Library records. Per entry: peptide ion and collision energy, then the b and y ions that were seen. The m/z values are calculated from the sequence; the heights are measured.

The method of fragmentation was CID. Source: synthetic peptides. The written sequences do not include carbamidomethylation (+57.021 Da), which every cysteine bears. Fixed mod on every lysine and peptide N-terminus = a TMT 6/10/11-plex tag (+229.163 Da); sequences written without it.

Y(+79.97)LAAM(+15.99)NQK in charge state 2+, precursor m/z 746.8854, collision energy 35
376.2757 60 y1+
473.1999 39 b1+
504.3343 21 y2+
586.2839 25 b2+
618.3773 35 y3+
657.3210 42 b3+
728.3582 100 b4+
765.4127 17 y4+
836.4498 24 y5+
875.3936 24 b5+
907.4869 21 y6+
989.4365 15 b6+
1020.5709 25 y7+
1117.4951 26 b7+

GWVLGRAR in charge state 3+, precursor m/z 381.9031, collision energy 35
175.1190 22 y1+
201.6322 2 y3++
230.1430 12 y4++
246.1561 13 y2+
287.1917 21 b1+
336.2192 7 y6++
402.2572 2 y3+
429.2589 13 y7++
449.7767 56 b6++
459.2786 34 y4+
473.2710 58 b2+
485.2952 25 b7++
572.3627 100 y5+
671.4311 1 y6+
685.4235 5 b4+
742.4449 2 b5+

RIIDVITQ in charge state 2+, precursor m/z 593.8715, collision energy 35
248.1241 46 y2+
361.2082 4 y3+
364.2368 100 b4++
386.2713 8 b1+
413.7710 32 b5++
460.2766 7 y4+
470.3131 68 b6++
499.3554 63 b2+
520.8369 72 b7++
575.3035 34 y5+
612.4395 11 b3+
727.4664 43 b4+
826.5348 37 b5+
939.6189 85 b6+
1040.6665 28 b7+

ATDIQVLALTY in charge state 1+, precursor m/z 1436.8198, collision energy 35
517.2819 17 b3+
630.3660 9 b4+
758.4246 31 b5+
857.4930 45 b6+
970.5771 61 b7+
1041.6141 100 b8+
1136.6198 1 y10+
1154.6982 92 b9+
1255.7460 46 b10+

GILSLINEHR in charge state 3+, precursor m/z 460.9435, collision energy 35
156.5926 6 y2++
175.1190 14 y1+
278.1353 15 y4++
312.1779 19 y2+
334.6774 38 y5++
391.2194 19 y6++
400.2757 9 b2+
434.7354 10 y7++
441.2205 21 y3+
491.2774 2 y8++
513.3598 16 b3+
547.8195 2 y9++
555.2634 100 y4+
600.3918 43 b4+
603.8558 20 b9++
668.3475 29 y5+
713.4759 80 b5+
781.4315 3 y6+
826.5599 8 b6+
1069.6455 2 b8+

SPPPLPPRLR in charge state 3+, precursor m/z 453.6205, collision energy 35
175.1190 8 y1+
271.1821 4 y4++
288.2030 3 y2+
317.2022 31 b1+
319.7085 100 y5++
376.2505 5 y6++
414.2550 34 b2+
424.7769 8 y7++
473.3033 13 y8++
511.3078 4 b3+
521.8297 46 y9++
536.3292 20 b8++
541.3569 25 y4+
592.8713 14 b9++
638.4097 79 y5+
721.4446 33 b5+
751.4937 4 y6+
848.5465 4 y7+